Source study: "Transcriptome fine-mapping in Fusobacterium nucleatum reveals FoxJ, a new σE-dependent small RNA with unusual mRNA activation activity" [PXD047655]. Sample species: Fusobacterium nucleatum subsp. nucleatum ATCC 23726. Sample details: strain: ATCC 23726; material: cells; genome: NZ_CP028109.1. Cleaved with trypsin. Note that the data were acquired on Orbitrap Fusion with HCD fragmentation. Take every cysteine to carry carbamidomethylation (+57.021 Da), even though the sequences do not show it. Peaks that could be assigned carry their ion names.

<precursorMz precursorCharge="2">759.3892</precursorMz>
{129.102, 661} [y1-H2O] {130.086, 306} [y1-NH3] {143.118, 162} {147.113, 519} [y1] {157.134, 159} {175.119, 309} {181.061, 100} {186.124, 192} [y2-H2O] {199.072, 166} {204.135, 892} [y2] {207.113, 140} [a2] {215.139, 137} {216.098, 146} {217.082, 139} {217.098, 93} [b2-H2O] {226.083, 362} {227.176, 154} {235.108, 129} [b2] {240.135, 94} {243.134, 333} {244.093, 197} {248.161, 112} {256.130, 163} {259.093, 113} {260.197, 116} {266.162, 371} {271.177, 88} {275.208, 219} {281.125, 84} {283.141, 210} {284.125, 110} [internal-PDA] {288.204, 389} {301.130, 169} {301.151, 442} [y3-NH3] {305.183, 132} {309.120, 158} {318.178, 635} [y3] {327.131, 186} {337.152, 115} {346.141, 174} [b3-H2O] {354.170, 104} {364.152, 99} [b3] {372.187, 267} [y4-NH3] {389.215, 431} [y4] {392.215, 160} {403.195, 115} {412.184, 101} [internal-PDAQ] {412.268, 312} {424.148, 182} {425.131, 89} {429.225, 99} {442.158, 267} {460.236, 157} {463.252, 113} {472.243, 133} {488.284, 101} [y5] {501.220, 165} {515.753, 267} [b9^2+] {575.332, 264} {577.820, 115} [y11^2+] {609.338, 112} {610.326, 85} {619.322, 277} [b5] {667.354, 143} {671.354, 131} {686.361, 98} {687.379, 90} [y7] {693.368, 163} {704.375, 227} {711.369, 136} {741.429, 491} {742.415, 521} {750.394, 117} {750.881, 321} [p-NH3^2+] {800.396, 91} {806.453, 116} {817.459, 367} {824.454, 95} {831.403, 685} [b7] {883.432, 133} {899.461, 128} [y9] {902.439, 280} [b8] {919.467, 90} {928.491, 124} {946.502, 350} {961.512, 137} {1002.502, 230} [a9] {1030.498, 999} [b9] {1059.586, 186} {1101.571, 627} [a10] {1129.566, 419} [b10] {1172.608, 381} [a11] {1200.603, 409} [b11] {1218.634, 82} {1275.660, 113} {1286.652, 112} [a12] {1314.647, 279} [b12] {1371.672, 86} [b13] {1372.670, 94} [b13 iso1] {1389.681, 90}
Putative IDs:
1) FSEVRPDAQVANGK [0.99]
Formula: C65H104N20O22
Theoretical neutral mass: 1516.7634 Da
Precursor error: +0.3 ppm
Explained intensity: 49%
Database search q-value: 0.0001
Protein: Outer membrane protein, OMP85 family (HMPREF0397_1768, D5REY3)
Residues: 172-185
Residues whose order the peaks leave open: F1-S2, V4-R5, P6-D7